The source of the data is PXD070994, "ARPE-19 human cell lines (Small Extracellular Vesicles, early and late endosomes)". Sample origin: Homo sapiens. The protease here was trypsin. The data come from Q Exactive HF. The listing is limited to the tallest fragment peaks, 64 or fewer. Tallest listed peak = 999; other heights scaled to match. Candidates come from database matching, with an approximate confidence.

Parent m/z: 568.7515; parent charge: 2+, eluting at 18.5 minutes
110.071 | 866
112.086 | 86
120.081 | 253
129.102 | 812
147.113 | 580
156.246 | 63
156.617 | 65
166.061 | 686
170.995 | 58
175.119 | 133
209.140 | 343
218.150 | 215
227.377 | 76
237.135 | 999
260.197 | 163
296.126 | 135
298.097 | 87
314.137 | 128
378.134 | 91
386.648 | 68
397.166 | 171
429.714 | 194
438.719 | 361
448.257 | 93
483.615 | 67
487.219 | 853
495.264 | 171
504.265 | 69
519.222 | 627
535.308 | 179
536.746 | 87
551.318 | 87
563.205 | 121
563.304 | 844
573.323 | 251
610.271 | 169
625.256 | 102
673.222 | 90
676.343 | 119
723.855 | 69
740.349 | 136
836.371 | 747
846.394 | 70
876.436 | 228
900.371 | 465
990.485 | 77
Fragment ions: 110.071 (H immonium) | 120.081 (F immonium) | 129.102 (y1-H2O) | 147.113 (y1) | 209.140 (a2) | 218.150 (y2) | 237.135 (b2) | 378.134 (b6-NH3^2) | 386.648 (b6^2) | 397.166 (b3) | 448.257 (y4-CH4SO) | 487.219 (y8-CH4SO^2) | 519.222 (y8^2) | 625.256 (b5) | 676.343 (y6-CH4SO) | 740.349 (y6) | 836.371 (y7-CH4SO) | 900.371 (y7)
Top hit: VHC(cam)NNM(ox)FAK
Probability correct: 99%
Mods: carbamidomethylation on C3 and oxidation on M6 | Backbone bonds with an ion: 7 of 8 | Source protein: Discoidin domain-containing receptor 2 (DDR2, Q16832) | Residues: 286-294 | Species: Homo sapiens | Observed mass: 1135.488 Da